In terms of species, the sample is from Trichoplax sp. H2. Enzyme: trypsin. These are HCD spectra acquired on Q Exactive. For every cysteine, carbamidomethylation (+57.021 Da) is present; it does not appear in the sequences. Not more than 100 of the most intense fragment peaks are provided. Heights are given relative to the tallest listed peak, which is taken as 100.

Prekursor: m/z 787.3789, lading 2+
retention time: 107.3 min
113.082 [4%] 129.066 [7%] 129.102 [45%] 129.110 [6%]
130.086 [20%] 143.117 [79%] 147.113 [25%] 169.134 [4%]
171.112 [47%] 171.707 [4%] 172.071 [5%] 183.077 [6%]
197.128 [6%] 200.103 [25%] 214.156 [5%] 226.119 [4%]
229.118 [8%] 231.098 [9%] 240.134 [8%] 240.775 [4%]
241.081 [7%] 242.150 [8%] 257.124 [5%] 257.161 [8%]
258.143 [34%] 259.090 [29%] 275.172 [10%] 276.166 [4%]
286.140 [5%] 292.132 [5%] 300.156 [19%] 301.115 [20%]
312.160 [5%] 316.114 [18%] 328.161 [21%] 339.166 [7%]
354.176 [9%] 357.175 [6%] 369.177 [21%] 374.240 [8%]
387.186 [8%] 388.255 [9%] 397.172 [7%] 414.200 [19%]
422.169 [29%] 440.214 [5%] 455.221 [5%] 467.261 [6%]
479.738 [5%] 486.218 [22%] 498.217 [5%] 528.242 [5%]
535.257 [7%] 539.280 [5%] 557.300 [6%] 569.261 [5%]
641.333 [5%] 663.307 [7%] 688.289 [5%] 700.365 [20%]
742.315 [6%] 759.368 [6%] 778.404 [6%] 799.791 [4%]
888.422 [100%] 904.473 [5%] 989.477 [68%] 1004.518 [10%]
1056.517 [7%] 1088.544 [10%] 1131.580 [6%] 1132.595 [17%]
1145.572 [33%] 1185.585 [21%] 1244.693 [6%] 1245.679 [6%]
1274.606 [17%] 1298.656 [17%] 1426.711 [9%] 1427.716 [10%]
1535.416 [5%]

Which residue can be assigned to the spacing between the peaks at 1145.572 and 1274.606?
Between the peaks lies a gap of 129.034, matching glutamate (E), for which the residue mass is 129.043.

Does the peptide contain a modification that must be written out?
The answer is no.

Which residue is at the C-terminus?
K, lysine.

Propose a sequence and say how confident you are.
AVEEGVTPQQICDK, probability 0.99

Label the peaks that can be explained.
  129.10 y1-H2O
  130.09 y1-NH3
  143.12 a2
  147.11 y1
  171.11 b2
  214.16 internal-QI-CO
  226.12 internal-PQ
  229.12 internal-VE
  231.10 internal-EE-CO
  240.13 internal-GVT-H2O
  241.08 internal-EE-H2O
  242.15 internal-QI
  257.12 internal-QQ
  258.14 internal-GVT
  259.09 internal-EE
  286.14 internal-EGV
  300.16 b3
  316.11 internal-EEG
  354.18 internal-PQQ
  387.19 internal-EGVT
  422.17 y3
  455.22 internal-TPQQ
  467.26 internal-PQQI
  486.22 b5
  535.26 y4
  663.31 y5
  742.32 internal-PQQICD
  888.42 y7
  989.48 y8
  1088.54 y9
  1145.57 y10
  1274.61 y11

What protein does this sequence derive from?
Methionine--tRNA ligase, cytoplasmic (TRIADDRAFT_31114, B3S8S1, Trichoplax adhaerens), residues 184 to 197.